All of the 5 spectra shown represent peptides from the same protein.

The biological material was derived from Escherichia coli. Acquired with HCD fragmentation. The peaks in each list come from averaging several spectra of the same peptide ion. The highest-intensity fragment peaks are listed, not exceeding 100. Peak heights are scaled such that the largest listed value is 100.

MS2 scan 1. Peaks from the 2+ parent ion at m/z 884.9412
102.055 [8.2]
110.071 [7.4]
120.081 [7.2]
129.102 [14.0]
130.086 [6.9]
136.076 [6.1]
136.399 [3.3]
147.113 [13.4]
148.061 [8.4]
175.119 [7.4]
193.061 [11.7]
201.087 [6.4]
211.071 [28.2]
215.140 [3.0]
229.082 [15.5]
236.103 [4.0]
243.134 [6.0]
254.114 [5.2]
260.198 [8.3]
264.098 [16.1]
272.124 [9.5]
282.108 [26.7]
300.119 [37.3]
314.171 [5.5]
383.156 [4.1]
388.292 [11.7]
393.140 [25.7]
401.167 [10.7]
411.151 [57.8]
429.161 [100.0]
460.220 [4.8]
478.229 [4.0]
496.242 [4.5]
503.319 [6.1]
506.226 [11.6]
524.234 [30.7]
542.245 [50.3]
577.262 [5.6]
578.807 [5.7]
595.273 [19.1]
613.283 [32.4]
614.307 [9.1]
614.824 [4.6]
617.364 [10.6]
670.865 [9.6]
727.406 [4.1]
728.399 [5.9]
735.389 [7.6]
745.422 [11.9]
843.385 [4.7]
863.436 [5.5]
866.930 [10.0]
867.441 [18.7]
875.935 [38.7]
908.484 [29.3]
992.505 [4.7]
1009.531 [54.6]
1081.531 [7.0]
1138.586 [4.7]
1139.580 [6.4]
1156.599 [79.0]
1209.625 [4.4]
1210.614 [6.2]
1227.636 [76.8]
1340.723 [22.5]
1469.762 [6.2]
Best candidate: [Acetyl]-EGAELAFTYQNDKLK
Confidence in the match: confident, 99%
Peaks accounted for: 102.055: Imm-E | 120.081: Imm-F | 129.102: y1-H2O | 130.086: y1-NH3 | 136.076: Imm-Y | 147.113: y1 | 201.087: a2 | 211.071: b2-H2O | 215.140: int. EL-CO | 229.082: b2 | 243.134: int. EL | 260.198: y2 | 272.124: a3 | 282.108: b3-H2O | 300.119: b3 | 314.171: int. AEL | 388.292: y3 | 401.167: a4 | 411.151: b4-H2O | 429.161: b4 | 503.319: y4 | 524.234: b5-H2O | 542.245: b5 | 578.807: y9(2+) | 595.273: b6-H2O | 613.283: b6 | 617.364: y5 | 670.865: y11(2+) | 727.406: y6-H2O | 728.399: y6-NH3 | 735.389: y12(2+) | 745.422: y6 | 843.385: b8-H2O | 875.935: precursor-H2O(2+) | 908.484: y7 | 992.505: y8-NH3 | 1009.531: y8 | 1138.586: y9-H2O | 1139.580: y9-NH3 | 1156.599: y9 | 1209.625: y10-H2O | 1210.614: y10-NH3 | 1227.636: y10 | 1340.723: y11 | 1469.762: y12

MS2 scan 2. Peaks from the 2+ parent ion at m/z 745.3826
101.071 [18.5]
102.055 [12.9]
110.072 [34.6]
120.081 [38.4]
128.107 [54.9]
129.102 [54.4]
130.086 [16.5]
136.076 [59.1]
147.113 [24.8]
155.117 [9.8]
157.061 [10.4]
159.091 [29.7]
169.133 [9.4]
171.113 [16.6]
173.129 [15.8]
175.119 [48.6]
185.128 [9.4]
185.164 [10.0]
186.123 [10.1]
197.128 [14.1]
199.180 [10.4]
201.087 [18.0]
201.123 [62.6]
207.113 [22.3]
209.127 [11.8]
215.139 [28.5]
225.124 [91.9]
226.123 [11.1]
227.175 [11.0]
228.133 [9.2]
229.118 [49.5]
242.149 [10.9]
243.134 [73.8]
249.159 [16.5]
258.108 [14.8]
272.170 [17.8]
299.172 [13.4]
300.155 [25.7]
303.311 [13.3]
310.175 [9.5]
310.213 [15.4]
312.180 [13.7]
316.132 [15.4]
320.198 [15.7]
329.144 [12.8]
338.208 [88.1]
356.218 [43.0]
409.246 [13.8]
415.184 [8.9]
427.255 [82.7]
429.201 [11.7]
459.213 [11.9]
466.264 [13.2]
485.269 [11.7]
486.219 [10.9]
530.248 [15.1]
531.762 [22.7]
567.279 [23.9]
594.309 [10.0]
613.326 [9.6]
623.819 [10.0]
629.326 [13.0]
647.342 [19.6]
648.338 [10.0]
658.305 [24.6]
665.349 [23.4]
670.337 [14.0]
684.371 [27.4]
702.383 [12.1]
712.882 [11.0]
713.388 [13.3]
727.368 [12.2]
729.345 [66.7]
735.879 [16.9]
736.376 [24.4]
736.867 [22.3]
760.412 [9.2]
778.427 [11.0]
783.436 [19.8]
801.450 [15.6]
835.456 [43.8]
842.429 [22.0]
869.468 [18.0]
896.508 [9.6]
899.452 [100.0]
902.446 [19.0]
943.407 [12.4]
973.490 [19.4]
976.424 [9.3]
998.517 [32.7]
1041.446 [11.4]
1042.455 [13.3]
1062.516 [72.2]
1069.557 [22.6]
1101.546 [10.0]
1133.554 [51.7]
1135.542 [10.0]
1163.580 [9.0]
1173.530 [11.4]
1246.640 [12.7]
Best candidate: LS[Carbamyl]IAYGIAQAM[Oxidation]HR
Confidence in the match: confident, 99%
Peaks accounted for: 101.071: Imm-Q | 110.072: Imm-H | 136.076: Imm-Y | 175.119: y1 | 226.123: b2-H2O | 242.149: int. GIA | 312.180: y2 | 459.213: y3 | 530.248: y4 | 531.762: y9(2+) | 567.279: y10(2+) | 594.309: y5-CH4SO | 623.819: y11(2+) | 648.338: b6 | 658.305: y5 | 665.349: y6-CH4SO | 713.388: precursor-CH4SO(2+) | 729.345: y6 | 736.376: precursor-H2O(2+) | 736.867: precursor-NH3(2+) | 778.427: y7-CH4SO | 835.456: y8-CH4SO | 842.429: y7 | 899.452: y8 | 998.517: y9-CH4SO | 1062.516: y9 | 1069.557: y10-CH4SO | 1133.554: y10 | 1246.640: y11

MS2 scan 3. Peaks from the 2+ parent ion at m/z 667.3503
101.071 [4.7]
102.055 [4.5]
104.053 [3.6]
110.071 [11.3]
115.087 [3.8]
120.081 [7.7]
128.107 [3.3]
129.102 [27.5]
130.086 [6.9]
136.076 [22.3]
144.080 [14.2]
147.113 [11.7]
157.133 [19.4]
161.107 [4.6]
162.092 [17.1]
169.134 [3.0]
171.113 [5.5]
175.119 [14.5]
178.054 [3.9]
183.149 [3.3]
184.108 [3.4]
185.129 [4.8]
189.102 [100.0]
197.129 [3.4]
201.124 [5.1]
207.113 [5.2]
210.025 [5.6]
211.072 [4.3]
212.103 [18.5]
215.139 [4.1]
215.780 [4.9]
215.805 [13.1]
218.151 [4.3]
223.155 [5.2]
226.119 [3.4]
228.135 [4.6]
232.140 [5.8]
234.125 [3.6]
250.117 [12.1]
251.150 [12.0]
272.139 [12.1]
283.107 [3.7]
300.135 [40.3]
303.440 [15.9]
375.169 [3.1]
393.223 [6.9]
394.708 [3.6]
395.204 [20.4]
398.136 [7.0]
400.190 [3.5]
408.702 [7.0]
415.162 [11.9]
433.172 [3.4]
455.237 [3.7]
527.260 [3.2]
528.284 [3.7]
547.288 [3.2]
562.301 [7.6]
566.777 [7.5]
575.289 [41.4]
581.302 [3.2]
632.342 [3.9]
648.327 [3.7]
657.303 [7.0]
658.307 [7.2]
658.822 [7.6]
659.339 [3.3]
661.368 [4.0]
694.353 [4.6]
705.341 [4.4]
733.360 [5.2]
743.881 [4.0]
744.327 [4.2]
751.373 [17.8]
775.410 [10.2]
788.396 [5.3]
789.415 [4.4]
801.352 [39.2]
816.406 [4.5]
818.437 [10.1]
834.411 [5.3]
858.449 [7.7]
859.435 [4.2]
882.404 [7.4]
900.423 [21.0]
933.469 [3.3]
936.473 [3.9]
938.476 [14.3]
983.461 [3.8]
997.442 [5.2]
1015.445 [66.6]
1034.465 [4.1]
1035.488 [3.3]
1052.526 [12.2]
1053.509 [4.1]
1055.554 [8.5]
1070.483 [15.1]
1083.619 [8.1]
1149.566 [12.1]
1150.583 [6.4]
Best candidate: AIPNYNVMGLAK[Carbamyl]
Confidence in the match: confident, 99%
Peaks accounted for: 104.053: Imm-M | 136.076: Imm-Y | 157.133: a2 | 185.129: b2 | 562.301: y5 | 566.777: y10-NH3(2+) | 575.289: y10(2+) | 661.368: y6 | 775.410: y7 | 938.476: y8 | 1035.488: y9-NH3 | 1052.526: y9 | 1149.566: y10 | 1150.583: y10 isotope

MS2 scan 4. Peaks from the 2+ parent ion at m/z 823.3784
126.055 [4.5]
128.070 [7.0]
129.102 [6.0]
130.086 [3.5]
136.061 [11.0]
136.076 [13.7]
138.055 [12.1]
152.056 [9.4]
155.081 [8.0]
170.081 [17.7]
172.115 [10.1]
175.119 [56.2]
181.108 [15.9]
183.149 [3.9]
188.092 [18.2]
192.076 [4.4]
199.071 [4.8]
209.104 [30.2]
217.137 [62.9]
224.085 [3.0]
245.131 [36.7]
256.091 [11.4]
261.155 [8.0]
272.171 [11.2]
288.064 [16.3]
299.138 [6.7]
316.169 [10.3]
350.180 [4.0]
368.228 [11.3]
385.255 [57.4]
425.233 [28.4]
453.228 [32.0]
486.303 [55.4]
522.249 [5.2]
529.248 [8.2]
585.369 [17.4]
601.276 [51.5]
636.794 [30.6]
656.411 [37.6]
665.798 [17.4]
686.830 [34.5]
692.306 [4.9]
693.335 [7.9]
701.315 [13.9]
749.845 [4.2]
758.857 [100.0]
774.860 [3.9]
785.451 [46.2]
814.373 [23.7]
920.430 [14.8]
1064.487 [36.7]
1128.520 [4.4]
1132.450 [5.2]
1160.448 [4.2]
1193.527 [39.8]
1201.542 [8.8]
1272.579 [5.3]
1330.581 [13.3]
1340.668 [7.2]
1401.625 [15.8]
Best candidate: MLAHC[Glutathione]EAVTPIR
Confidence in the match: confident, 99%
Peaks accounted for: 175.119: y1 | 181.108: int. AH-CO | 209.104: int. AH | 217.137: a2 | 245.131: b2 | 316.169: b3 | 368.228: y3-NH3 | 385.255: y3 | 425.233: a4 | 453.228: b4 | 486.303: y4 | 585.369: y5 | 656.411: y6 | 665.798: y9(2+) | 692.306: y10-H2O(2+) | 701.315: y10(2+) | 785.451: y7 | 814.373: precursor-H2O(2+) | 1132.450: a8 | 1160.448: b8 | 1193.527: y8 | 1330.581: y9 | 1401.625: y10

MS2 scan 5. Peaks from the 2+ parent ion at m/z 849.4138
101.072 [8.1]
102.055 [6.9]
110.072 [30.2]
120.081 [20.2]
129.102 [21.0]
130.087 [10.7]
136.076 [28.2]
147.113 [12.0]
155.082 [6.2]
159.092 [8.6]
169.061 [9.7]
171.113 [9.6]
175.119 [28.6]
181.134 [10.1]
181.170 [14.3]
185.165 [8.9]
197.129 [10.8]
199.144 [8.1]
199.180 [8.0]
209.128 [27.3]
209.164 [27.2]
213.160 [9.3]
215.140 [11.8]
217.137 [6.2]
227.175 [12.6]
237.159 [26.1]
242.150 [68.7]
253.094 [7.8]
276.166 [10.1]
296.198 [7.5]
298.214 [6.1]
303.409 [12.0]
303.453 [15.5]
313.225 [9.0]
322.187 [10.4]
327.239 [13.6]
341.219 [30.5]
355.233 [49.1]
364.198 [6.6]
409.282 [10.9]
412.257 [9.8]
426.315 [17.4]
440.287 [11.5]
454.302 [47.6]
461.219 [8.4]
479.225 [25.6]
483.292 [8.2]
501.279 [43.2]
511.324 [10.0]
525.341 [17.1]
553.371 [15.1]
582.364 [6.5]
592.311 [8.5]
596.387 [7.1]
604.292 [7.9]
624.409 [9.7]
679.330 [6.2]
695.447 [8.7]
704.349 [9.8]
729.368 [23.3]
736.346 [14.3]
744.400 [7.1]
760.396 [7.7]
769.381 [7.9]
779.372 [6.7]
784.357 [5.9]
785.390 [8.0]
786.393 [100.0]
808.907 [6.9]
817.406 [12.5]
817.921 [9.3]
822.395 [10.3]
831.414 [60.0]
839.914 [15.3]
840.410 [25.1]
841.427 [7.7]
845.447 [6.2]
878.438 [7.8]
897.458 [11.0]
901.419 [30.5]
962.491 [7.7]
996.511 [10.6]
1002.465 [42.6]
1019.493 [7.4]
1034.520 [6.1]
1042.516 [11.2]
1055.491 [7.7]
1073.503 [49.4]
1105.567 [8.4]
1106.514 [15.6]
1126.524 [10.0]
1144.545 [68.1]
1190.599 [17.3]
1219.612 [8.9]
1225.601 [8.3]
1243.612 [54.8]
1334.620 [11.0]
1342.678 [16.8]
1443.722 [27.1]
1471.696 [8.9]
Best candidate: [Acetyl]-IAHDISSYSFVAM[Oxidation]AK
Confidence in the match: confident, 99%
Peaks accounted for: 110.072: Imm-H | 120.081: Imm-F | 129.102: y1-H2O | 130.087: y1-NH3 | 136.076: Imm-Y | 147.113: y1 | 199.144: a2 | 209.128: b2-H2O | 364.198: b3 | 461.219: b4-H2O | 479.225: b4 | 592.311: b5 | 679.330: b6 | 704.349: y13-CH4SO(2+) | 736.346: y13(2+) | 769.381: y7 | 817.406: precursor-CH4SO(2+) | 840.410: precursor-H2O(2+) | 1002.465: y9-NH3 | 1019.493: y9 | 1042.516: y10-CH4SO | 1106.514: y10 | 1219.612: y11 | 1334.620: y12 | 1471.696: y13

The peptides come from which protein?
Enoyl-[acyl-carrier-protein] reductase [NADH] FabI (fabI, P0AEK4).

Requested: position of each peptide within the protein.
LSIAYGIAQAMHR (18-30), EGAELAFTYQNDKLK (31-45), IAHDISSYSFVAMAK (115-129), AIPNYNVMGLAK (152-163), MLAHCEAVTPIR (206-217).

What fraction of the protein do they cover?
Coverage by residue: 67 of 262 (26%).